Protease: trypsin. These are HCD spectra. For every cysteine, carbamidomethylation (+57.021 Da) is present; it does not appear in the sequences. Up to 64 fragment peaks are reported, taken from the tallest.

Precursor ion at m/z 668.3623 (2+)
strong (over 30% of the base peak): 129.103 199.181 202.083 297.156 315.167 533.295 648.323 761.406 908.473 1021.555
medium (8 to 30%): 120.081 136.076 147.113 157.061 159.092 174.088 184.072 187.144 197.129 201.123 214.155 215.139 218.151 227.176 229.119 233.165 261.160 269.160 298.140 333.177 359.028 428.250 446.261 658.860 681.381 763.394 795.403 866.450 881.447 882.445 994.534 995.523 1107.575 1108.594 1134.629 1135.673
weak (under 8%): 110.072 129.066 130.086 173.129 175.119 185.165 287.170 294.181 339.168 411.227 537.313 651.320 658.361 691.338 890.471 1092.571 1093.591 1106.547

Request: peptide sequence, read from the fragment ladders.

The neutral mass is 1334.710 Da for the 2+ precursor at m/z 668.3623.

Reading the y ions from the C-terminus, with water plus a proton (19.018) as the start:
y1 147.113: +128.095 = K
y2 218.151: +71.038 = A
y3 333.177: +115.026 = D
y4 446.261: +113.084 = L/I
y5 533.295: +87.034 = S
y6 648.323: +115.028 = tentatively D
y7 761.406: +113.083 = L/I
y8 908.473: +147.067 = F
y9 1021.555: +113.082 = L/I
y10 1134.629: +113.074 = L/I
Step from the final y ion to the whole peptide (MH+): 201.09 = perhaps N + S (order unknown)

b ions in order from the N-terminus, measured from a proton (1.007):
b2 202.083: +201.076 = perhaps N + S (order unknown)
b3 315.167: +113.084 = L/I
b4 428.250: +113.083 = L/I
b 890.471: +462.221 = an unresolved gap

Putting the steps together: <gap 201.076>LLFL<gap 115.028>SLDAK. This is not a full sequence. Leu and Ile weigh the same, so both are written L.

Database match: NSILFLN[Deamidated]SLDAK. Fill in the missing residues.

201.076 Da is NS, whose residues add up to 201.075.
115.028 Da is N[Deamidated], whose residues add up to 115.027.
Peptide mass: 1334.708 Da (calculated).

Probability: 99%
Peak assignments: b3 315.167, y8 908.473, y9 1021.555, y6 648.323, y7 761.406, b3-H2O 297.156, b2 202.083, y5 533.295, IL-CO internal 199.181, y1-H2O 129.103, IL internal 227.176, a2 174.088, immonium F 120.081, y2 218.151, y10 1134.629, y1 147.113, y2-NH3 201.123, LN[Deamidated] internal 229.119, LF-CO internal 233.165, LF internal 261.160, y3 333.177, b2-H2O 184.072, b3-NH3 298.140, y4 446.261, b4 428.250, a3 287.170, y1-NH3 130.086, b4-NH3 411.227, b8 890.471